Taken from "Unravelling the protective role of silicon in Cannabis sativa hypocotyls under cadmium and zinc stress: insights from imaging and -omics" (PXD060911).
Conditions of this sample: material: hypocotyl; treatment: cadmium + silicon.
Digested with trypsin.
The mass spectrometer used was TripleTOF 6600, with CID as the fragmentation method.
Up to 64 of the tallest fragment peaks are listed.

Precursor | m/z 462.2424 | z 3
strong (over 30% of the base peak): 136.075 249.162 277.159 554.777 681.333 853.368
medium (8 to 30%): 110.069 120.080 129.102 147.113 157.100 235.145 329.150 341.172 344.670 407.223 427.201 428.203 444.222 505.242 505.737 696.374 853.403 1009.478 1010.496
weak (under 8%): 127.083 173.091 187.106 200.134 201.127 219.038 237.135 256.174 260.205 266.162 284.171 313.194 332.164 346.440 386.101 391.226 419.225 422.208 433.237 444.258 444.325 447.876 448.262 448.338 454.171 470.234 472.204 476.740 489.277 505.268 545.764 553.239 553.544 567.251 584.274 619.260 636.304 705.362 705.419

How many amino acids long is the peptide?
13 residues long.

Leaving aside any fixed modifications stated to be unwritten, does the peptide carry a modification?
The answer is no.

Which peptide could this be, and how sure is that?
1. LYVGVGDPNADHK, 0.90

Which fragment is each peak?
  110.069 immonium H
  129.102 y1-H2O
  136.075 immonium Y
  147.113 y1
  249.162 a2
  266.162 y2-H2O
  277.159 b2
  284.171 y2
  332.164 y6-H2O^2
  341.172 y6^2
  427.201 y8^2
  433.237 b4
  470.234 y4
  505.242 y10^2
  545.764 y11-H2O^2
  554.777 y11^2
  567.251 y5-NH3
  584.274 y5
  636.304 y12^2
  681.333 y6
  853.368 y8
  1009.478 y10